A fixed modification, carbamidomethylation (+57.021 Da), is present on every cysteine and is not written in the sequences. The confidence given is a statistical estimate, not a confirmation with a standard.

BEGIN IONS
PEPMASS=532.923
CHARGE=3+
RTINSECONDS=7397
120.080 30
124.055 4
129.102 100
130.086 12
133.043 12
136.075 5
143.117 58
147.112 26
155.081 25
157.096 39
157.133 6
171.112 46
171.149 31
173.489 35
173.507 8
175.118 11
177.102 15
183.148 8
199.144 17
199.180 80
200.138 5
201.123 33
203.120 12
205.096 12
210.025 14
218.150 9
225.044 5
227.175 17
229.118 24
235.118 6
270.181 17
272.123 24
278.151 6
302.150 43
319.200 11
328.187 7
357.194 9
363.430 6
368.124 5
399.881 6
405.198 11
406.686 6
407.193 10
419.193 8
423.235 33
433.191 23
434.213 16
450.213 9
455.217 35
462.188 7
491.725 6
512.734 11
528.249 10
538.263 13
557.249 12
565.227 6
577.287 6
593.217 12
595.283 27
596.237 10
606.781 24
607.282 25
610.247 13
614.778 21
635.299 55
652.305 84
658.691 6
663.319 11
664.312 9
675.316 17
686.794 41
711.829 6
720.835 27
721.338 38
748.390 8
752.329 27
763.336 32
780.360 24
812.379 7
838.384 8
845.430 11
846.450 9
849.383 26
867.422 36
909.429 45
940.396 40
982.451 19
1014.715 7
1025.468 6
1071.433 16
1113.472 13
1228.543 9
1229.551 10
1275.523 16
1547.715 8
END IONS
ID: GVDIVMDPLGGSDTAK and a sodium ion in place of a proton (+21.982 Da), position not fixed by the fragments
Est. probability: 90%
From protein: Synaptic vesicle membrane protein VAT-1 homolog (Vat1, Q62465); Species: Mus musculus; Neutral mass: 1595.747 Da
Labelled peaks: 147.11 y1 +K; 218.15 y2 +A; 319.20 y3 +T; 635.30 y7; 748.39 y8 +L; 845.43 y9 +P; 982.45 y10 +D(na); 491.73 y10^2+; 1113.47 y11 +M; 557.25 y11^2+; 606.78 y12^2+ +V; 663.32 y13^2+ +I; 720.84 y14^2+ +D; 157.10 b2 +GV; 272.12 b3 +D; 752.33 b7; 849.38 b8 +P; 130.09 y1-NH3; 200.14 y2-H2O; 201.12 y2-NH3; 711.83 y14-H2O^2+; 129.10 a2; 328.19 internal VDI; 368.12 internal VMD(na); 607.28 y12^2+ 13C; 721.34 y14^2+ 13C

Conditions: The sample derives from Mus musculus. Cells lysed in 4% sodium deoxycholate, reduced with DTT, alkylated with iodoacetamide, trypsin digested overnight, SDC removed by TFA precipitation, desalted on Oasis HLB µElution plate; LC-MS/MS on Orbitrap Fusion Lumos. The digest was prepared with trypsin. Fragment spectra were generated by HCD and measured on Orbitrap Fusion Lumos.